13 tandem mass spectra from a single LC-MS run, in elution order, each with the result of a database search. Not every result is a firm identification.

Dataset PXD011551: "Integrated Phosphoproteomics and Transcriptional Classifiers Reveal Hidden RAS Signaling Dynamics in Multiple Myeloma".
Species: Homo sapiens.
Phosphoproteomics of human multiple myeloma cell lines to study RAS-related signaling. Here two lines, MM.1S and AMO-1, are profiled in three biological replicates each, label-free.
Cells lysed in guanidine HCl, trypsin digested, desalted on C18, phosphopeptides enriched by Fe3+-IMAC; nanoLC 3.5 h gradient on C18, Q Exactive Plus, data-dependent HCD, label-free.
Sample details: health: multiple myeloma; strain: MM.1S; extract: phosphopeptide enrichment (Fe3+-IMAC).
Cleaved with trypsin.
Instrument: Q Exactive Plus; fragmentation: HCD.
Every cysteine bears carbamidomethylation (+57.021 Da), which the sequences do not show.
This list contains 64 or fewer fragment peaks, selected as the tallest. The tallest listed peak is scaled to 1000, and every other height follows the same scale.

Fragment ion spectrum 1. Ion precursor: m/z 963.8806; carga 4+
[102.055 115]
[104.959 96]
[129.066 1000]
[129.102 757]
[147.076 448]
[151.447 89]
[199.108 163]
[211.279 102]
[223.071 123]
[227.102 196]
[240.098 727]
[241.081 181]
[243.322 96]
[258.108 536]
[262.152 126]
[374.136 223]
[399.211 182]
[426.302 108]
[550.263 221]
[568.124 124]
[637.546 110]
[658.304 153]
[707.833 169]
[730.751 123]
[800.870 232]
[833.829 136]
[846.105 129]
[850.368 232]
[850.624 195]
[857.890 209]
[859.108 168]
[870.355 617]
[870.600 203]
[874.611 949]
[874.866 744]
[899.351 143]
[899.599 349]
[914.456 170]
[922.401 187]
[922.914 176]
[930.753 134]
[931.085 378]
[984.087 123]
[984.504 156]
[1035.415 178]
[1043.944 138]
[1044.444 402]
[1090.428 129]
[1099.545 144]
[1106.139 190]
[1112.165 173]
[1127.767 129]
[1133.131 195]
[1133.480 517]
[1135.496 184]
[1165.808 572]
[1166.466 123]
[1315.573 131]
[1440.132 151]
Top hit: EQPEM(ox)EDANS(ph)EKS(ph)IN(deam)EENGEVSEDQSQNKHSR as its M+1 isotope (confidence 65%); else EQPEM(ox)EDANS(ph)EKS(ph)INEEN(deam)GEVSEDQSQNKHSR as its M+1 isotope (confidence 20%)
Annotation (top candidate):
102.06 → a1+
240.10 → b2-H2O+
241.08 → b2-NH3+
258.11 → b2+
262.15 → y2+
374.14 → internal-PEM(ox)
399.21 → y3+
550.26 → y9++
658.30 → y11++
707.83 → y12++
800.87 → y14++
833.83 → b14-H3PO4++
857.89 → y15++
899.35 → y30++++
899.60 → y30++++ isotope
922.40 → y16++
984.50 → y8+
1044.44 → y18++
1099.55 → y9+
1135.50 → y20-H3PO4++
1166.47 → y29+++
1315.57 → y11+
1440.13 → y25-H3PO4++

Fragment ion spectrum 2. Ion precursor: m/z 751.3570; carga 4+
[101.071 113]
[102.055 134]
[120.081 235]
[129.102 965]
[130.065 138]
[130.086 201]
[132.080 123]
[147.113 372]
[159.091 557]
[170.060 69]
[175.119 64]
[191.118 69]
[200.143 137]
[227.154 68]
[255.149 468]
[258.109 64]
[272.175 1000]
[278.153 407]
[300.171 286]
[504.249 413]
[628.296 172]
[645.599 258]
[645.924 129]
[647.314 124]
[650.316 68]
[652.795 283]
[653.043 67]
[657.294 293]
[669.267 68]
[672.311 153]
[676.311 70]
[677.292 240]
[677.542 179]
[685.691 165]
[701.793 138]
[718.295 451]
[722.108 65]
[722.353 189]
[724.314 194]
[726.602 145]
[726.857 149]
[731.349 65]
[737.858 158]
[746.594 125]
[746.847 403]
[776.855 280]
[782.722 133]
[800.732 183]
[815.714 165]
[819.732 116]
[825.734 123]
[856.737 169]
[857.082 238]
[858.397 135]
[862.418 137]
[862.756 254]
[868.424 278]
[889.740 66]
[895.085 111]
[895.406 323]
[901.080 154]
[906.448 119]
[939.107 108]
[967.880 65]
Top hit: WLQETSKDSSGTKPANKRPMSS(ph)PEMK as its M+2 isotope (confidence 45%); else WLQETSKDSSGTKPANKRPMS(ph)SPEMK as its M+2 isotope (confidence 10%)
Annotation (top candidate):
101.07 → imm(Q)
102.06 → imm(E)
129.10 → y1-H2O+
130.09 → y1-NH3+
147.11 → y1+
159.09 → imm(W)
272.18 → a2+
278.15 → y2+
300.17 → b2+
504.25 → y4+
746.59 → parent-NH3++++
746.85 → parent-NH3++++ isotope
776.86 → y13++
858.40 → y23+++
901.08 → y24+++

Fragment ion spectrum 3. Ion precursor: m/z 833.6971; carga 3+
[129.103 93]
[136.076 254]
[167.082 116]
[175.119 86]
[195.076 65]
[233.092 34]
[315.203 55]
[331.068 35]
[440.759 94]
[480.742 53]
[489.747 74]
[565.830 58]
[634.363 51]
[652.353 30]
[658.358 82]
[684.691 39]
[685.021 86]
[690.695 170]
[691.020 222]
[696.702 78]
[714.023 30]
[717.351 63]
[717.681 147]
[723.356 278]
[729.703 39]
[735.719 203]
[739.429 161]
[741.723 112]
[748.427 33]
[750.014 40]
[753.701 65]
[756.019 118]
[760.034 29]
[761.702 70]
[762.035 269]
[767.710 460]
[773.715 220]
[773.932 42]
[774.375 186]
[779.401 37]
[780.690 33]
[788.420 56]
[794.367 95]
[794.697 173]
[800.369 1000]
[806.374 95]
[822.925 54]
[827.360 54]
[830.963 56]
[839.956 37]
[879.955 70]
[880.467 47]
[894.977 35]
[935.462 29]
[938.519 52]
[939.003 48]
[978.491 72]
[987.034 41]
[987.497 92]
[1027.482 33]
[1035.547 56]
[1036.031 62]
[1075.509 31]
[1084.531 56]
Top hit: YS(ph)PSQNS(ph)PIHHIPSRRS(ph)PAK (confidence 70%); else YS(ph)PSQNS(ph)PIHHIPS(ph)RRSPAK (confidence 15%)
From protein: Bcl-2-associated transcription factor 1 (BCLAF1, Q9NYF8); Species: Homo sapiens
Annotation (top candidate):
129.10 → y1-H2O+
136.08 → imm(Y)
233.09 → b2-H3PO4+
315.20 → y3+
331.07 → b2+
440.76 → y8-H3PO4++
480.74 → y8-H2O++
489.75 → y8++
565.83 → y10-H3PO4++
634.36 → y11-H3PO4++
739.43 → y13-H3PO4++
779.40 → y13-H2O++
788.42 → y13++
822.93 → y14-H3PO4++
879.96 → y15-H3PO4++
978.49 → y8+
987.50 → y17-H3PO4++
1027.48 → y17-H2O++
1036.03 → y18-H3PO4++

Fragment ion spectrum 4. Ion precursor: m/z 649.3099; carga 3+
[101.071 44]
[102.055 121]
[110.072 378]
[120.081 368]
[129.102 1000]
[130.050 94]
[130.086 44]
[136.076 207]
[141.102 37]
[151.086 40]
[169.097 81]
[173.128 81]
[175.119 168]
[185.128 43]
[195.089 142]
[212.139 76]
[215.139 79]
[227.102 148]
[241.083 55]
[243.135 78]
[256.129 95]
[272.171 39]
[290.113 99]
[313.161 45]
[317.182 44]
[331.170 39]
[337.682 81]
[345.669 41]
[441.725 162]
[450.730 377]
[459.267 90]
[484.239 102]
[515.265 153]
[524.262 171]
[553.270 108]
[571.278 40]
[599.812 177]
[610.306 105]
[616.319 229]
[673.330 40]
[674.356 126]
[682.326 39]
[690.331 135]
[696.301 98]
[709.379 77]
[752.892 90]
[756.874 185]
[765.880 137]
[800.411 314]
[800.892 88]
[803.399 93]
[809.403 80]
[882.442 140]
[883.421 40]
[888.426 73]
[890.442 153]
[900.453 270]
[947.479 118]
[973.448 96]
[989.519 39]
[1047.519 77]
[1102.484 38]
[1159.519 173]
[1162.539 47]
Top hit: KTSPASLDFPESQKSS(ph)R as its M+1 isotope (confidence 55%); else KTSPASLDFPESQKS(ph)SR as its M+1 isotope (confidence 40%)
From protein: Chromosome alignment-maintaining phosphoprotein 1 (CHAMP1, Q96JM3); Species: Homo sapiens
Annotation (top candidate):
101.07 → imm(Q)
102.06 → imm(E)
120.08 → imm(F)
175.12 → y1+
212.14 → b2-H2O+
256.13 → internal-SPA
317.18 → b3+
331.17 → y3-H3PO4+
337.68 → y6-H3PO4++
450.73 → y8-H3PO4++
459.27 → y4-H3PO4+
484.24 → internal-PASLD
524.26 → y9-H3PO4++
616.32 → parent-H3PO4+++
674.36 → y6-H3PO4+
765.88 → y14-H3PO4++
800.41 → b8+
803.40 → y7-H3PO4+
809.40 → y15-H3PO4++
900.45 → y8-H3PO4+
947.48 → b9+
1047.52 → y9-H3PO4+
1162.54 → y10-H3PO4+

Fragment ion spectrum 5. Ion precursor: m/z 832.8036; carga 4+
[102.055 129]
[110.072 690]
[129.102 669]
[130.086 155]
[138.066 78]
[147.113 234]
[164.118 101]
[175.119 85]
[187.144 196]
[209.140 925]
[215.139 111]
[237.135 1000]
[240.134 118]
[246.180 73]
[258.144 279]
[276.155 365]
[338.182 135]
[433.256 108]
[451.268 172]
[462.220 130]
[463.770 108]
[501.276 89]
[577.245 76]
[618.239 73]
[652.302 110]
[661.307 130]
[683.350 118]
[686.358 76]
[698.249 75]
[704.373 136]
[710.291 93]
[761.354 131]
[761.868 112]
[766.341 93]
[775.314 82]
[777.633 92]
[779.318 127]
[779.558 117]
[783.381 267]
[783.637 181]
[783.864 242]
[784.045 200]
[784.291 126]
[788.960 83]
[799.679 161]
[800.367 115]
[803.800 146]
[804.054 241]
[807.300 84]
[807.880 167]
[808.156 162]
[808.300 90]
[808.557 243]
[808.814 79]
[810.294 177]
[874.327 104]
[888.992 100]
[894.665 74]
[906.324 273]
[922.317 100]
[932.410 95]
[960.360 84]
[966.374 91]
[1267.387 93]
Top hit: HVTLPSS(ph)PRS(ph)NT(ph)PM(ox)GDKDDDDDDDADEK (confidence 75%); else HVTLPS(ph)SPRS(ph)NT(ph)PM(ox)GDKDDDDDDDADEK (confidence 15%); else HVTLPS(ph)S(ph)PRSNT(ph)PM(ox)GDKDDDDDDDADEK (confidence 5%)
From protein: E3 ubiquitin-protein ligase UBR4 (UBR4, Q5T4S7); Species: Homo sapiens
Annotation (top candidate):
102.06 → imm(E)
110.07 → imm(H)
129.10 → y1-H2O+
130.09 → y1-NH3+
147.11 → y1+
187.14 → internal-TL-CO
209.14 → a2+
215.14 → internal-TL
237.14 → b2+
258.14 → y2-H2O+
276.16 → y2+
338.18 → b3+
433.26 → b4-H2O+
451.27 → b4+
462.22 → y4+
577.25 → y5+
698.25 → y12++
704.37 → b7-H3PO4+
710.29 → b12-H3PO4++
807.30 → y7+
874.33 → y16-CH4SO++
906.32 → y16++

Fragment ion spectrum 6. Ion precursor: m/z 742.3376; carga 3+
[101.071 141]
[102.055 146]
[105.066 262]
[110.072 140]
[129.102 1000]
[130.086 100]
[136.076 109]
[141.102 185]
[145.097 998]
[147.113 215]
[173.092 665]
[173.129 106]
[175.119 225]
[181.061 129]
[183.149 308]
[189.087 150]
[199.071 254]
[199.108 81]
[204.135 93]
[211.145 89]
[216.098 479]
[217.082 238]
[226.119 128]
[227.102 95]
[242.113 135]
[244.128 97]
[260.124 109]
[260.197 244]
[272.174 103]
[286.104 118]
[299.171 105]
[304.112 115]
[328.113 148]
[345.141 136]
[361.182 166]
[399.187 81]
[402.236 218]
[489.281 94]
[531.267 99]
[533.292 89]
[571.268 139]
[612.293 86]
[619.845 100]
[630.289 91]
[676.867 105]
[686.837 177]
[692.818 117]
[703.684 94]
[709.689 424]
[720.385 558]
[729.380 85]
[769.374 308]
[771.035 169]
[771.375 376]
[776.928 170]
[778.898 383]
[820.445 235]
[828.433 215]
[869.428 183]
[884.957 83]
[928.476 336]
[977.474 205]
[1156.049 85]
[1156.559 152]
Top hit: TASESISNLS(ph)EAGS(ph)IKKGER as its M+1 isotope (confidence 80%)
Annotation:
102.06 → imm(E)
145.10 → a2+
173.09 → b2+
175.12 → y1+
242.11 → b3-H2O+
260.12 → b3+
286.10 → internal-SES-H2O
304.11 → internal-SES
361.18 → y3+
489.28 → y4+
571.27 → b6-H2O+
612.29 → y11-H3PO4++
769.37 → y14-H3PO4++
869.43 → y16-H3PO4++
977.47 → y18-H3PO4++

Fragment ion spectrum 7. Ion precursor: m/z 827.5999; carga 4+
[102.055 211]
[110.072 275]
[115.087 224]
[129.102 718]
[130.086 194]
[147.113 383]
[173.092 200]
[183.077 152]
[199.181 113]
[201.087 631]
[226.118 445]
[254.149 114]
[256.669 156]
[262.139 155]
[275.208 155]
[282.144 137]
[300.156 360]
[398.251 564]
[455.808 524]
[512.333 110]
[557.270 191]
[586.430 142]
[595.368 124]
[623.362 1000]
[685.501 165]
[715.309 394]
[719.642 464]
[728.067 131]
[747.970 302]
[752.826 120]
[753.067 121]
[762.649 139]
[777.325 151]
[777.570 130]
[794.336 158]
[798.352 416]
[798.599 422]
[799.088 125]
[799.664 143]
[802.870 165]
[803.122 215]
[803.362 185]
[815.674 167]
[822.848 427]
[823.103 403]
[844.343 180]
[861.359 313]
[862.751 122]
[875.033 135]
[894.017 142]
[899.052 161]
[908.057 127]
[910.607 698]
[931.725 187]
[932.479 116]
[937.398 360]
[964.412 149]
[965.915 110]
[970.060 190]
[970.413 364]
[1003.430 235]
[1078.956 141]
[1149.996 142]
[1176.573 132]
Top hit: EAVVDLHADDSRISEDET(ph)ERN(deam)GDDGTHDK as its M+1 isotope (confidence 55%); else EAVVDLHADDS(ph)RISEDETERNGDDGTHDK as its M+2 isotope (confidence 15%); else EAVVDLHADDSRIS(ph)EDETERNGDDGTHDK as its M+2 isotope (confidence 10%)
From protein: Apoptotic chromatin condensation inducer in the nucleus (ACIN1, Q9UKV3); Species: Homo sapiens
Annotation (top candidate):
102.06 → a1+
110.07 → imm(H)
129.10 → y1-H2O+
130.09 → y1-NH3+
147.11 → y1+
173.09 → a2+
183.08 → b2-H2O+
201.09 → b2+
262.14 → y2+
282.14 → b3-H2O+
300.16 → b3+
557.27 → y5+
747.97 → y19+++
777.33 → y27++++
777.57 → y27++++ isotope
822.85 → parent-H2O++++
823.10 → parent-H2O++++ isotope
844.34 → y8+
894.02 → y23+++
970.06 → b26+++

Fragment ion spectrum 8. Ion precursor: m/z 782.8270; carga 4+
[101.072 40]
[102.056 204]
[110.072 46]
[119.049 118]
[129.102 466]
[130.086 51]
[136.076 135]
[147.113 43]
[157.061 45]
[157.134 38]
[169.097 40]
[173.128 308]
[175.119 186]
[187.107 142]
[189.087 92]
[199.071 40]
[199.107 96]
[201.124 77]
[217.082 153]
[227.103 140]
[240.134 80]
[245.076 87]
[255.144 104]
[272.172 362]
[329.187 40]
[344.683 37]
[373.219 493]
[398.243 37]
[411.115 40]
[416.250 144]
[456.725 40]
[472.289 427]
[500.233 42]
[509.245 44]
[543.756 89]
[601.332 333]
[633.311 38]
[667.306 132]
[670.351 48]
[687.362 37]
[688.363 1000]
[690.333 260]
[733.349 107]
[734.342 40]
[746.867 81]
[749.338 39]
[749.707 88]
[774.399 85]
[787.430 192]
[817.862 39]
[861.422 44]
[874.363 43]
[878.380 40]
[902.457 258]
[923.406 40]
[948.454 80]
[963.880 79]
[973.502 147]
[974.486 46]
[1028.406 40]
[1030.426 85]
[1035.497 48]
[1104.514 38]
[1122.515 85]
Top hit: KVTSPSSSSSSSSSDSES(ph)DDEADVSEVTPR as its M+2 isotope (confidence 25%); else KVTSPSSSSSSSSSDS(ph)ESDDEADVSEVTPR as its M+2 isotope (confidence 20%); else KVTSPSSSSSSSSS(ph)DSESDDEADVSEVTPR as its M+2 isotope (confidence 20%); else KVTSPSSSSSSSS(ph)SDSESDDEADVSEVTPR as its M+2 isotope (confidence 15%)
From protein: Isoform 2 of NADH dehydrogenase [ubiquinone] flavoprotein 3, mitochondrial (NDUFV3, P56181-2); Species: Homo sapiens
Annotation (top candidate):
102.06 → imm(E)
169.10 → internal-VS-H2O
173.13 → internal-VT-CO
175.12 → y1+
187.11 → internal-VS
189.09 → internal-TS
199.07 → internal-SE-H2O
199.11 → internal-TP
201.12 → internal-VT
217.08 → internal-SE
245.08 → internal-DE
255.14 → y2-NH3+
272.17 → y2+
344.68 → y6++
373.22 → y3+
398.24 → b4-H2O+
416.25 → b4+
472.29 → y4+
509.25 → b11-H2O++
601.33 → y5+
670.35 → b7-NH3+
687.36 → b7+
688.36 → y6+
774.40 → b8+
787.43 → y7+
861.42 → b9+
902.46 → y8+
948.45 → b10+
963.88 → b20-H3PO4++
973.50 → y9+
1028.41 → b21-H3PO4++
1035.50 → b11+
1104.51 → b12-H2O+
1122.52 → b12+

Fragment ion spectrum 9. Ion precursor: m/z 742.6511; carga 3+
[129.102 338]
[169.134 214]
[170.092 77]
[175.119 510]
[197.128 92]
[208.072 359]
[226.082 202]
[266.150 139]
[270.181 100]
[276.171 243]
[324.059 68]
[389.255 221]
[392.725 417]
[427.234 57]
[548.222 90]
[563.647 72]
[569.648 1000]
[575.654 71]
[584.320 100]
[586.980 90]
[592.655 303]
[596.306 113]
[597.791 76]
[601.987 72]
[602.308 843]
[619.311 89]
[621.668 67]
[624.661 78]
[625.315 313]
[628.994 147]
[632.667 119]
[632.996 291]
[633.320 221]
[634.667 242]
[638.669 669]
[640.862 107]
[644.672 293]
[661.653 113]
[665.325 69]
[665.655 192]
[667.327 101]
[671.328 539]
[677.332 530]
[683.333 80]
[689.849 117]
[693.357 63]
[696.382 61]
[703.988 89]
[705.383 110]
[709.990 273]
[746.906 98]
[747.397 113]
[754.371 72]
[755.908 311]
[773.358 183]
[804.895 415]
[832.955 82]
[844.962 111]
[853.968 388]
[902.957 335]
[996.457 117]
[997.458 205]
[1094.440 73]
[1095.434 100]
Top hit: S(ph)SS(ph)PVTELASRS(ph)PIRQDR (confidence 60%); else SS(ph)S(ph)PVTELASRS(ph)PIRQDR (confidence 25%); else S(ph)S(ph)SPVTELASRS(ph)PIRQDR (confidence 5%)
From protein: Serine/arginine repetitive matrix protein 2 (SRRM2, Q9UQ35); Species: Homo sapiens
Annotation (top candidate):
175.12 → y1+
324.06 → b3-H3PO4+
392.73 → y6++
427.23 → y7-H3PO4++
584.32 → y10-H3PO4++
597.79 → y9++
602.31 → y15+++
640.86 → y11-H3PO4++
689.85 → y11++
705.38 → y12-H3PO4++
709.99 → parent-H3PO4+++
754.37 → y12++
755.91 → y13-H3PO4++
804.90 → y13++
853.97 → y15-H3PO4++
902.96 → y15++

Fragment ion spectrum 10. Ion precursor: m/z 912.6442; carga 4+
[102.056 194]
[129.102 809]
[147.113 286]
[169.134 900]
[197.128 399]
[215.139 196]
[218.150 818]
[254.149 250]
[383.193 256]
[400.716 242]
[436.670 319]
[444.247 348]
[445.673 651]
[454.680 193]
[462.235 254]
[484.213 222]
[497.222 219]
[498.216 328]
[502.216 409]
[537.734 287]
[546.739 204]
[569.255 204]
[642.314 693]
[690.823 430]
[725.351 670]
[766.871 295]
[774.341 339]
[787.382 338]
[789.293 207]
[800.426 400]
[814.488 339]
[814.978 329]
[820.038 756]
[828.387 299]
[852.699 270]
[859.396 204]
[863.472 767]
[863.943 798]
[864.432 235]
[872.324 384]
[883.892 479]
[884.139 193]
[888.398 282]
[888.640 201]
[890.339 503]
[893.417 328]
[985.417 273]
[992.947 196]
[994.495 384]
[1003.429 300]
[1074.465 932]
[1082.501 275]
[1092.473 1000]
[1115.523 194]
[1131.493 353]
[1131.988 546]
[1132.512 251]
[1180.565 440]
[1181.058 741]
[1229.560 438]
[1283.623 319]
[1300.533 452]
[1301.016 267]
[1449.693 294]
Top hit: unassigned

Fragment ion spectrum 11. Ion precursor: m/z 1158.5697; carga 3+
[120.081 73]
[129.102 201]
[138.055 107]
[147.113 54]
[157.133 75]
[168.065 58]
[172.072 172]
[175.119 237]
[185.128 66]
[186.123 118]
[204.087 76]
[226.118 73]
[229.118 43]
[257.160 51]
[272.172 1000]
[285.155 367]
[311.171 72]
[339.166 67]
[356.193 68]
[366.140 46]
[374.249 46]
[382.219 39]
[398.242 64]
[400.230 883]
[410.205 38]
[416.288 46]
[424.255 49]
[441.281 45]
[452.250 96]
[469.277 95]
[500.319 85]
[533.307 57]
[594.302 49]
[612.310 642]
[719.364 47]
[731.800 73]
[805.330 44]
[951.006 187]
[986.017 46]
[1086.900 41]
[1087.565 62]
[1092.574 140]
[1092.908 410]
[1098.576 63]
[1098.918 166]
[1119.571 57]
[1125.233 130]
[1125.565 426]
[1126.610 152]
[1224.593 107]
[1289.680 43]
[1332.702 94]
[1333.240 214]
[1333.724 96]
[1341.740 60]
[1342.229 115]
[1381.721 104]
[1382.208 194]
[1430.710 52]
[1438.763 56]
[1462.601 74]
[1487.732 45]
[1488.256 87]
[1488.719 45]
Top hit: LAAAEETAVS(ph)PRKS(ph)PRPAGPQLFLPDPDPQR as its M+2 isotope (confidence 45%); else LAAAEET(ph)AVSPRKS(ph)PRPAGPQLFLPDPDPQR as its M+2 isotope (confidence 10%); else LAAAEET(ph)AVS(ph)PRKSPRPAGPQLFLPDPDPQR as its M+2 isotope (confidence 5%)
Annotation (top candidate):
120.08 → imm(F)
157.13 → a2+
175.12 → y1+
185.13 → b2+
226.12 → internal-PAG
382.22 → y3-H2O+
400.23 → y3+
594.30 → y5-H2O+
612.31 → y5+
951.01 → y17++
1125.23 → parent-H3PO4+++
1125.57 → parent-H3PO4+++ isotope
1487.73 → b28-H3PO4++

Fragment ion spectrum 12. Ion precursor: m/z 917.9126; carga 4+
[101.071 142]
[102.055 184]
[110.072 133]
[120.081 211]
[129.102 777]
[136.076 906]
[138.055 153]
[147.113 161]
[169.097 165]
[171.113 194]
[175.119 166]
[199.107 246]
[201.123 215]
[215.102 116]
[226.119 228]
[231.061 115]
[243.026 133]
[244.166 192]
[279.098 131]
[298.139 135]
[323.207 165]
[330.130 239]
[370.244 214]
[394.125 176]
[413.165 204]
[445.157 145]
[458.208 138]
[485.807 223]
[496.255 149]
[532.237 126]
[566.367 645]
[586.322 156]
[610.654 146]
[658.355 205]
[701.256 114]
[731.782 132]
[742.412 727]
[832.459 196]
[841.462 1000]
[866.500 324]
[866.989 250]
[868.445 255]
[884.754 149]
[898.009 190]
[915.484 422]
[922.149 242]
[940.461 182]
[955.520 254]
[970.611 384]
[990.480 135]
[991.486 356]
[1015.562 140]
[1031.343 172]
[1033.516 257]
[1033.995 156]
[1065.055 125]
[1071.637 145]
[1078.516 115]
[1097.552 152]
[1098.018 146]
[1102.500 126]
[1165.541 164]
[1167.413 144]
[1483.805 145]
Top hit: KQLSES(ph)S(ph)DDDYDDVDIPTPAEDTPPPLPPKPK as its M+2 isotope (confidence 60%); else KQLS(ph)ESS(ph)DDDYDDVDIPTPAEDTPPPLPPKPK as its M+2 isotope (confidence 10%); else KQLS(ph)ES(ph)SDDDYDDVDIPTPAEDTPPPLPPKPK as its M+2 isotope (confidence 10%); else KQLSES(ph)SDDDY(ph)DDVDIPTPAEDTPPPLPPKPK as its M+2 isotope (confidence 5%)
From protein: Mitogen-activated protein kinase kinase kinase kinase 1 (MAP4K1, Q92918); Species: Homo sapiens
Annotation (top candidate):
101.07 → imm(Q)
102.06 → imm(E)
120.08 → b2-H2O++
129.10 → y1-H2O+
136.08 → imm(Y)
147.11 → y1+
169.10 → internal-PA
171.11 → internal-PT-CO
199.11 → internal-PT
201.12 → internal-LS
215.10 → internal-DV
231.06 → internal-DD
244.17 → y2+
279.10 → internal-DY
298.14 → internal-PAE
323.21 → internal-PPK
330.13 → internal-DDV
370.24 → b3+
394.13 → internal-DDY
413.17 → internal-PAED
445.16 → internal-DDVD
485.81 → y9++
566.37 → y5+
586.32 → b5+
742.41 → y14++
832.46 → y16-H2O++
841.46 → y16++
898.01 → y17++
955.52 → y18++
970.61 → y9+
1167.41 → b10-H3PO4+
1483.81 → y14+

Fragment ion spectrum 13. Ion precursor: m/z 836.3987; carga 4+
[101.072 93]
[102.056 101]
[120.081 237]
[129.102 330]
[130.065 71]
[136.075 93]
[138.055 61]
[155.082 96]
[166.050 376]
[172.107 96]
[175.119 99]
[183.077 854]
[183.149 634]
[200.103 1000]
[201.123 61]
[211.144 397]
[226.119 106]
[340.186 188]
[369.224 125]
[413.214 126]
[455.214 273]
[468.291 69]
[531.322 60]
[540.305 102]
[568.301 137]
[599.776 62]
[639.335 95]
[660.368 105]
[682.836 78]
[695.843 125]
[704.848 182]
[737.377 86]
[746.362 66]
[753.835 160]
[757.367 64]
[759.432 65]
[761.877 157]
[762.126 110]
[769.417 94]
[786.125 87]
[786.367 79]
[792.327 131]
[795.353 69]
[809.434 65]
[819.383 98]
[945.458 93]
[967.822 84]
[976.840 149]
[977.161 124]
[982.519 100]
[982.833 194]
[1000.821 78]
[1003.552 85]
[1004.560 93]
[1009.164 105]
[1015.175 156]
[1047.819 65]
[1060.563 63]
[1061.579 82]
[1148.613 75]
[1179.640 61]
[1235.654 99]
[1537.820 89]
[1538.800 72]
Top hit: AQPLEDLAGLKELFQT(ph)PICTDKPT(ph)THEK as its M+2 isotope (confidence 30%); else AQPLEDLAGLKELFQT(ph)PICTDKPTT(ph)HEK as its M+2 isotope (confidence 30%)
Annotation (top candidate):
101.07 → imm(Q)
102.06 → imm(E)
120.08 → imm(F)
129.10 → y1-H2O+
172.11 → a2+
183.08 → b2-NH3+
200.10 → b2+
340.19 → internal-PLE
413.21 → y3+
455.21 → internal-PLED
568.30 → internal-PLEDL
599.78 → y10-H3PO4++
639.34 → internal-PLEDLA
704.85 → y12-H3PO4++
753.84 → y12++
792.33 → y6+
795.35 → y13-H3PO4++
1047.82 → y26+++